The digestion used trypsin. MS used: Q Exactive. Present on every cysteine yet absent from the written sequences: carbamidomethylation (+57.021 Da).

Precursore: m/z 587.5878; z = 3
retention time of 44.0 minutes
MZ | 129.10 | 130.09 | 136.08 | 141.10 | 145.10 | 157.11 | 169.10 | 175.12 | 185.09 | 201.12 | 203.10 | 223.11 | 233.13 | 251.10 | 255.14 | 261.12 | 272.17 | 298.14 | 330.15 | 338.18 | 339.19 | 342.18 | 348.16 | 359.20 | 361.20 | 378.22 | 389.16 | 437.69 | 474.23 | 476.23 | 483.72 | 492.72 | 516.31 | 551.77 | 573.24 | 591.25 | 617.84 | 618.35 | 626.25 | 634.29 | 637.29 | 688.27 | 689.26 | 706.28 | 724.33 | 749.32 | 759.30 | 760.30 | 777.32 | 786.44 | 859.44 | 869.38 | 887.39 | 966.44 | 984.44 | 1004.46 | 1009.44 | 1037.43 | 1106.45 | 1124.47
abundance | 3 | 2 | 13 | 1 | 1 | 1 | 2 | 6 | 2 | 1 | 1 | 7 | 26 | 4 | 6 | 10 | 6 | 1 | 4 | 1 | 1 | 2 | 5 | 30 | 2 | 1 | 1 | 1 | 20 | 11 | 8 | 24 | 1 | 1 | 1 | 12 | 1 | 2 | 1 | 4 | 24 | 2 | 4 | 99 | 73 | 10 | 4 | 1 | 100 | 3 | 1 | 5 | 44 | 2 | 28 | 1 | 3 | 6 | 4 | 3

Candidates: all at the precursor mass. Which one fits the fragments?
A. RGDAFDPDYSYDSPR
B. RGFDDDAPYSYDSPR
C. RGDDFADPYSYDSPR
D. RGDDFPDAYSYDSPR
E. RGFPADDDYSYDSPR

It's B: RGFDDDAPYSYDSPR. b and y ions matched in the spectrum: 10 for A, 18 for B, 15 for C, 11 for D and 11 for E.

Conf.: 99%
Assigned peaks: 175.12 y1 +R, 272.17 y2 +P, 359.20 y3 +S, 474.23 y4 +D, 637.29 y5 +Y, 724.33 y6 +S, 887.39 y7 +Y, 984.44 y8 +P, 492.72 y8++, 361.20 b3 +RGF, 476.23 b4 +D, 591.25 b5 +D, 706.28 b6 +D, 777.32 b7 +A, 389.16 b7++, 437.69 b8++ +P, 1037.43 b9 +Y, 1124.47 b10 +S, 157.11 y1-H2O, 255.14 y2-NH3, 342.18 y3-NH3, 869.38 y7-H2O, 966.44 y8-H2O, 483.72 y8-H2O++, 573.24 b5-H2O, 688.27 b6-H2O, 689.26 b6-NH3, 759.30 b7-H2O, 1106.45 b10-H2O, 749.32 a7, 1009.44 a9, 141.10 internal-AP-CO, 169.10 internal-AP, 185.09 internal-SP, 223.11 internal-YS-CO, 233.13 internal-PY-CO, 251.10 internal-YS, 261.12 internal-PY, 330.15 internal-PYS-H2O, 348.16 internal-PYS, 626.25 internal-PYSYD, 136.08 imm. Y